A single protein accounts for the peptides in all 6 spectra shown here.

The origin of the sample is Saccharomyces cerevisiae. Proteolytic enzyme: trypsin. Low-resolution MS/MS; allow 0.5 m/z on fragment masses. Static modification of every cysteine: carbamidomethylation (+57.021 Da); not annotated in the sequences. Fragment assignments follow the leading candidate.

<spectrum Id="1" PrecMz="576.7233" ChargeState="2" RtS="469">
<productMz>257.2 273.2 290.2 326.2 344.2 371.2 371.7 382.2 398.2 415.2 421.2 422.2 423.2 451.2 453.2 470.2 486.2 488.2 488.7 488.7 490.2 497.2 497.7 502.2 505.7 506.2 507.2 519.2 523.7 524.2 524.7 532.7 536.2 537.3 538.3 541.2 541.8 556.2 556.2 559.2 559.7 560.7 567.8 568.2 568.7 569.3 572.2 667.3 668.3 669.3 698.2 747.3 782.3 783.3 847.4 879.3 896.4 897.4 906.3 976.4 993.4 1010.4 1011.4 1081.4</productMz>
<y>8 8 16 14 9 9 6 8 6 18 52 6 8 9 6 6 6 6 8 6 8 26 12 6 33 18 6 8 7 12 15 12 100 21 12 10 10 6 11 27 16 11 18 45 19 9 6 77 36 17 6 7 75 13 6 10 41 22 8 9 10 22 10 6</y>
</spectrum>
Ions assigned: y4 at 536.2; y5 at 667.3; y6 at 782.3; y3 at 421.2; y7 at 896.4; y5 M+1 at 668.3; y8++ at 505.7; y8 at 1010.4; y7 M+1 at 897.4; y4 M+1 at 537.3; parent-H2O++ at 567.8; y2 at 290.2; y6 M+1 at 783.3; y8-NH3 at 993.4; y9++ at 541.2; y7-NH3 at 879.3; y8 M+1 at 1011.4; b4 at 371.2; y2-NH3 at 273.2; b3 at 257.2; y4-NH3 at 519.2; y9 at 1081.4; b5 at 486.2; y3 M+1 at 422.2
Matches:
#1 AANNDMDMDR (secure)

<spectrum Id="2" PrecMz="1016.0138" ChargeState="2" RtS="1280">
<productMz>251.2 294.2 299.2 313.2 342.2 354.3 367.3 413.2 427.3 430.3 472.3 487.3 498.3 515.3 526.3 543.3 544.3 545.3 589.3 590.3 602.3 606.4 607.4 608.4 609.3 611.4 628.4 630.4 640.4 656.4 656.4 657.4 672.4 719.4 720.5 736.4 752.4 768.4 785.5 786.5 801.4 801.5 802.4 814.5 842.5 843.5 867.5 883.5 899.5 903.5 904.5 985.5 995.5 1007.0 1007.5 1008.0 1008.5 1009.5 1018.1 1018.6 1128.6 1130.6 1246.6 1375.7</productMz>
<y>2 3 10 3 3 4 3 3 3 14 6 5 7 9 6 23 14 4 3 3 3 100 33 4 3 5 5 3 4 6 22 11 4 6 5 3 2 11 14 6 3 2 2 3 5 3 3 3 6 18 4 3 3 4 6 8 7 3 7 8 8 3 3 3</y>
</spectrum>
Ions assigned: y5 at 606.4; y5 M+1 at 607.4; b5 at 543.3; b6 at 656.4; y8 at 903.5; b4 at 430.3; b7 at 785.5; b7-NH3 at 768.4; b6 M+1 at 657.4; b3 at 299.2; a5 at 515.3; y9 at 1018.6; b11 at 1128.6; b9 at 899.5; b7 M+1 at 786.5; b5-NH3 at 526.3; y6 at 719.4; b8 at 842.5; a6 at 628.4; y8 M+1 at 904.5; parent-H2O++ at 1007.0; b10-H2O at 995.5; y5-NH3 at 589.3; y13 at 1375.7; b8 M+1 at 843.5; y12 at 1246.6; y15++ at 801.4; y2 at 294.2; a10 at 985.5; a8 at 814.5; b4-NH3 at 413.2
Matches:
#1 ALNMLLEGGNDPSLPNTFK (secure)

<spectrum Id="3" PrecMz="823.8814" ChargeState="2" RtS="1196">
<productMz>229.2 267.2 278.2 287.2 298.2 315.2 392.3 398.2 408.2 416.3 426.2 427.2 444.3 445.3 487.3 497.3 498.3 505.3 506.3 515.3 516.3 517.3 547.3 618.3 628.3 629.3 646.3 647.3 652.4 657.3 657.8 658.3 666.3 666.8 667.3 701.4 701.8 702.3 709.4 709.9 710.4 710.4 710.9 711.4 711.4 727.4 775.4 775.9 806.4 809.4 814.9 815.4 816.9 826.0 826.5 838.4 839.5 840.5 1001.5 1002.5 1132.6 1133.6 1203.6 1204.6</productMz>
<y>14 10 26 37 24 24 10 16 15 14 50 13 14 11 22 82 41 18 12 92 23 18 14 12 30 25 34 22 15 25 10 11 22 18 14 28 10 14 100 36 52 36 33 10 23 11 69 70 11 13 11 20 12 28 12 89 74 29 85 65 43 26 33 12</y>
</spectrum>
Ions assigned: y6 at 709.4; b5 at 515.3; y7 at 838.4; y8 at 1001.5; b5-H2O at 497.3; y8 M+1 at 1002.5; b4-H2O at 426.2; y9 at 1132.6; y12++ at 709.9; b6 at 646.3; y10 at 1203.6; b6-H2O at 628.3; y2 at 278.2; y9 M+1 at 1133.6; b3-H2O at 298.2; b5 M+1 at 516.3; y11++ at 666.3; a5 or y4-H2O at 487.3; y4 at 505.3; y5 at 652.4; b2 at 229.2; b4 at 444.3; a4 at 416.3; b7 at 809.4; a6 at 618.3; y10 M+1 at 1204.6; parent-H2O++ at 814.9
Matches:
#1 EVSQAMYEGFNLMK (secure)

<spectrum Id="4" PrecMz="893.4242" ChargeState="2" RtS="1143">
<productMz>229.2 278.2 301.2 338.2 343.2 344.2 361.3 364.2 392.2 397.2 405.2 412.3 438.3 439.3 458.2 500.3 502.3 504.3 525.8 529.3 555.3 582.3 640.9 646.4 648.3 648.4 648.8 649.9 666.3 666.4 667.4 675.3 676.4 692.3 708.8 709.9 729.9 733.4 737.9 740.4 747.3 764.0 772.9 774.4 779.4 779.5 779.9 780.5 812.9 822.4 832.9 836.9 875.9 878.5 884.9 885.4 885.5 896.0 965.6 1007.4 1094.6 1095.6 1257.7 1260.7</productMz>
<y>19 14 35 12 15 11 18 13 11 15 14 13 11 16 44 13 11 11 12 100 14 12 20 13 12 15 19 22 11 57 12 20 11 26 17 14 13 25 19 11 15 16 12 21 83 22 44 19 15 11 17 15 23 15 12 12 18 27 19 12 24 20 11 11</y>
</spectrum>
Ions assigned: b5 at 529.3; y5 at 666.4; b4 at 458.2; b6 at 692.3; y8 at 1094.6; y6 at 779.5; b6-NH3 at 675.3; y8 M+1 at 1095.6; y7 at 965.6; b2 at 229.2; b3 at 343.2; y5-H2O at 648.4; y5 M+1 at 667.4; b8 at 1007.4; y9 at 1257.7; y3 at 438.3; b6-NH3 M+1 at 676.4
Matches:
#1 DLNDAYEWLNNYKK (secure)

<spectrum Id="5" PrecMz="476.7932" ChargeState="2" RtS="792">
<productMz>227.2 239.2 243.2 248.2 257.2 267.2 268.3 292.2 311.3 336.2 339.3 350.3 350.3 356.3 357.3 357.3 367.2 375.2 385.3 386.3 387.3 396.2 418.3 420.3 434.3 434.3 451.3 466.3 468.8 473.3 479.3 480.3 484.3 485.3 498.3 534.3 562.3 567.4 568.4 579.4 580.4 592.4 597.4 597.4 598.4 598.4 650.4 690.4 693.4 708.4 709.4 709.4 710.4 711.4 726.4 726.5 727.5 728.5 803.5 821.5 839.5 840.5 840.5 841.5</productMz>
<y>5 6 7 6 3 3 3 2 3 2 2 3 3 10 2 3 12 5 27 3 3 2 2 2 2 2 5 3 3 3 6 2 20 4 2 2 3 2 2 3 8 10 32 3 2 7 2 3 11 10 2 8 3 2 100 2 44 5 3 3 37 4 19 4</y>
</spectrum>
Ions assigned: y6 at 726.4; y7 at 839.5; y5 at 597.4; y3 at 385.3; y4 at 484.3; y3-H2O at 367.2; y6-H2O at 708.4; b3 at 356.3; y5-NH3 at 580.4; y2 at 248.2; b4-H2O at 451.3; b2 at 227.2; y4 M+1 at 485.3; y7 M+1 at 840.5; y3 M+1 at 386.3; y7-H2O at 821.5; y5-H2O at 579.4; y4-H2O at 466.3; b3 M+1 at 357.3; b5 at 568.4
Matches:
#1 ILELVHTK (secure)

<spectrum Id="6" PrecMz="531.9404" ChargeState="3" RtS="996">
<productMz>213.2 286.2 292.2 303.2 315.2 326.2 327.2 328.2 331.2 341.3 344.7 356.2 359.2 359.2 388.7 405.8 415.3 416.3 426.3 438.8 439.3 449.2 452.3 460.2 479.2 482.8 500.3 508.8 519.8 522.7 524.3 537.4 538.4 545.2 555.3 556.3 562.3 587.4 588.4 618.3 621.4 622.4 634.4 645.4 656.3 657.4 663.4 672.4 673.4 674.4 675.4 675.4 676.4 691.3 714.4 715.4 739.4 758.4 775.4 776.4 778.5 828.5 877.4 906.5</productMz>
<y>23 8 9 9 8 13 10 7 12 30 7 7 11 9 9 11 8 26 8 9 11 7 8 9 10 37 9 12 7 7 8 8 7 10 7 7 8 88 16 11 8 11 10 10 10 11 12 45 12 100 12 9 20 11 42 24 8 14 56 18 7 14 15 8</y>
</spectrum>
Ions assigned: y6 at 674.4; y5 at 587.4; y7 at 775.4; b6 at 672.4; b3 at 341.3; y3 at 416.3; b2 at 213.2; y7 M+1 at 776.4; y5 M+1 at 588.4; y7-NH3 at 758.4; y6 M+1 at 675.4; b6 M+1 at 673.4; y12++ at 691.3; y6-NH3 at 657.4; y6-H2O at 656.3; y2 at 303.2; y10++ at 562.3; y2-NH3 at 286.2
Matches:
#1 IVQMAEFTSGNLQR (secure)

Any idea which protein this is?
Serine/threonine-protein kinase TOR1 (TOR1, P35169).